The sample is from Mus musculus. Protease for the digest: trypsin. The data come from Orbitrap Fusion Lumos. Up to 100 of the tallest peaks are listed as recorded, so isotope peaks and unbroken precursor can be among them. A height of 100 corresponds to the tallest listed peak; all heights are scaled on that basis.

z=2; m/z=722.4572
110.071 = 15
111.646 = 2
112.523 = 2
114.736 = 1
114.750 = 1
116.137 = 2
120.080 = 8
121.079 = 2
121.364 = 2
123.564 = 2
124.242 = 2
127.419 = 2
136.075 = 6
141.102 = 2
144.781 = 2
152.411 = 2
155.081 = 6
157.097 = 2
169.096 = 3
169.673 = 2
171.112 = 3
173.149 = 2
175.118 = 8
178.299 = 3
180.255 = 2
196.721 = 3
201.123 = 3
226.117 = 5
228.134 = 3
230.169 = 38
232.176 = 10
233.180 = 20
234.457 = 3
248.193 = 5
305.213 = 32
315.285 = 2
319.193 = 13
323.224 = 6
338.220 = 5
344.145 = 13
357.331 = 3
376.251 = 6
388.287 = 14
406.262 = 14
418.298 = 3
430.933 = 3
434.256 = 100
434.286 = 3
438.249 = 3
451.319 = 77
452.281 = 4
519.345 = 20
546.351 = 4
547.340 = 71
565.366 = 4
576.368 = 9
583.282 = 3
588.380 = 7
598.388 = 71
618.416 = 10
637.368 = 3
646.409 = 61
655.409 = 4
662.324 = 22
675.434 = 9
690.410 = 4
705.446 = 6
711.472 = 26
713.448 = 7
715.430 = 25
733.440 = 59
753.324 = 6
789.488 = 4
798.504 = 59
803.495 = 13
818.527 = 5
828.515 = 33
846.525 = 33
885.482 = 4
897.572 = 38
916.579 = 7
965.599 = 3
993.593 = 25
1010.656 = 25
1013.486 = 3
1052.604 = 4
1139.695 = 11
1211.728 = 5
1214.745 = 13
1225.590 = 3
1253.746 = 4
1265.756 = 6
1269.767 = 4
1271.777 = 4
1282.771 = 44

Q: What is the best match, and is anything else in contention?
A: (tmtpro)-EIVSIFK(tmtpro)
Confidence: very high

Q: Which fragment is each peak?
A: y1 at 451.319; y2 at 598.388; y3 at 711.472; y4 at 798.504; y5 at 897.572; y6 at 1010.656; b1 at 434.256; b2 at 547.340; b3 at 646.409; b4 at 733.440; b5 at 846.525; b6 at 993.593; b4-H2O at 715.430; b5-H2O at 828.515; a1 at 406.262; a2 at 519.345; a3 at 618.416; a4 at 705.446; a5 at 818.527; a6 at 965.599; p-H2O++ at 713.448; SI internal at 201.123; immonium F at 120.080; cleaved tag at 305.213